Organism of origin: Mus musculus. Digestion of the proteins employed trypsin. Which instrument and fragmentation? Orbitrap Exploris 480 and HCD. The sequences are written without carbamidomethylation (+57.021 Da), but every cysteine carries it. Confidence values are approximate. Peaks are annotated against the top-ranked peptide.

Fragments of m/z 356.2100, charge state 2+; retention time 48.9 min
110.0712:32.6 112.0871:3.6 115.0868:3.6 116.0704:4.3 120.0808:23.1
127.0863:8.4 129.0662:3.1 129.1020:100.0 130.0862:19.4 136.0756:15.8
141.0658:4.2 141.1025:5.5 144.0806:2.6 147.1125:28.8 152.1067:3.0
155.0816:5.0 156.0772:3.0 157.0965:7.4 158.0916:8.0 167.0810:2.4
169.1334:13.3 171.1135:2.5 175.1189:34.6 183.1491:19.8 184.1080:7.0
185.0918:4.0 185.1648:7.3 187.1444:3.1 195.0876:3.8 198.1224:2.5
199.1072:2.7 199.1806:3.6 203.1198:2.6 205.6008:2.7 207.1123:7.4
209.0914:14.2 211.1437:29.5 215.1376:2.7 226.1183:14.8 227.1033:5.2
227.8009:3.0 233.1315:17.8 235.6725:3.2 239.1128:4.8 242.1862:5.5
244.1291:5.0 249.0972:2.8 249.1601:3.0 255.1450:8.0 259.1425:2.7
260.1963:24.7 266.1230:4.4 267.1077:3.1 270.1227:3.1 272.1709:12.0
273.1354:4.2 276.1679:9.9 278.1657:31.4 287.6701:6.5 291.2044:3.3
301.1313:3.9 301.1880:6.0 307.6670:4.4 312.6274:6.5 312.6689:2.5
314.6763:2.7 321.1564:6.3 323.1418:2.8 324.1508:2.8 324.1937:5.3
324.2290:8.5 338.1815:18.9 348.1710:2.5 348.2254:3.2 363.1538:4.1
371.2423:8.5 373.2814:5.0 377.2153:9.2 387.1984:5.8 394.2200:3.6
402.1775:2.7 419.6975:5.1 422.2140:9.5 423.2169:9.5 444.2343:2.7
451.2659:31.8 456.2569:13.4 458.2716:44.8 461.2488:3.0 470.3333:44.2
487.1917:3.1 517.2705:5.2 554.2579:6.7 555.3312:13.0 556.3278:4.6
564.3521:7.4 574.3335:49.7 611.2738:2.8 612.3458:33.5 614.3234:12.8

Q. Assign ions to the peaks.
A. 129.10 a2 | 458.27 y4 | 175.12 y1 | 612.35 y6 | 278.17 y5^2+ | 272.17 y2 | 371.24 y3 | 158.09 y1-17 | 255.15 y2-17 | 157.10 b2 | 112.09 Imm-R-17

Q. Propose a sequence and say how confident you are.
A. VGPSVPR
How sure: 0.99

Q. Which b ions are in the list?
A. b2.

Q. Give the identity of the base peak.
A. m/z 129.1020 is due to a2, that is, the first 2 residues (VG), charge 1+, minus CO.

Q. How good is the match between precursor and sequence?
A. We calculate m/z 356.2110, so the error is -2.9 ppm.

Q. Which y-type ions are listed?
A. y1, y2, y3, y4, y5 and y6.